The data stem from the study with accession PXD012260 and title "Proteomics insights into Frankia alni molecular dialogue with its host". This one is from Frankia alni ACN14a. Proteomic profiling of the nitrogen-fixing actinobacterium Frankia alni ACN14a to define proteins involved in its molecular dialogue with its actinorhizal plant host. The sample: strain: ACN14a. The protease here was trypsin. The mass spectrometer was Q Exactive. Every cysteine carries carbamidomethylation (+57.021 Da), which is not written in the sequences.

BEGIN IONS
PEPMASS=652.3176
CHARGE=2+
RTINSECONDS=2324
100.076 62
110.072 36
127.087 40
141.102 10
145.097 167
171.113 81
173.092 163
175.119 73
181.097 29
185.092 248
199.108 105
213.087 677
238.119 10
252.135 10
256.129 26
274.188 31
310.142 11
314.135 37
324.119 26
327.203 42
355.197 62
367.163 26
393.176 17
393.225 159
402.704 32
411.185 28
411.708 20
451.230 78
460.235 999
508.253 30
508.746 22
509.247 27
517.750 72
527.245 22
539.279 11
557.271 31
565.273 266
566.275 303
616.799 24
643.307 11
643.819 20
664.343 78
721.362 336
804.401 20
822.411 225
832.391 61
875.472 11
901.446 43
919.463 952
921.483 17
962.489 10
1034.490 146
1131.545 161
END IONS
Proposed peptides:
1. ATPDPTGVGDAFR [very high, 99%]
PTMs: none
Formula: C56H86N16O20
Monoisotopic mass: 1302.6204 Da
Mass error: +0.2 ppm
Bond coverage: 11 of 12
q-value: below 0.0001
Source protein: Adenosine kinase (adoK, Q0RFH7)
Protein's organism: Frankia alni
Neutral mass: 1302.621 Da
Assigned peaks:
ion	m/z
y9++	460.235
y9	919.463
PD internal	213.087
y7	721.362
y11++	566.275
y5	565.273
PD-CO internal	185.092
y8	822.411
a2	145.097
b2	173.092
y11	1131.545
y3	393.225
y10	1034.490
TP internal	199.108
TP-CO internal	171.113
y6	664.343
y9-H2O++	451.230
y1	175.119
y10++	517.750
PTGV internal	355.197
y9-H2O	901.446
TPD internal	314.135
y8-H2O++	402.704
y11-H2O++	557.271
y4	508.253
TP-H2O internal	181.097
TPDP internal	411.185
y10-H2O++ 13C	509.247
PTG internal	256.129
b4-H2O	367.163
y12++	616.799
y10-H2O++	508.746
PTGVGD internal	527.245
y8-H2O	804.401
y8++	411.708
precursor-H2O++	643.307
PDP internal	310.142
PTG-H2O internal	238.119
b3-H2O	252.135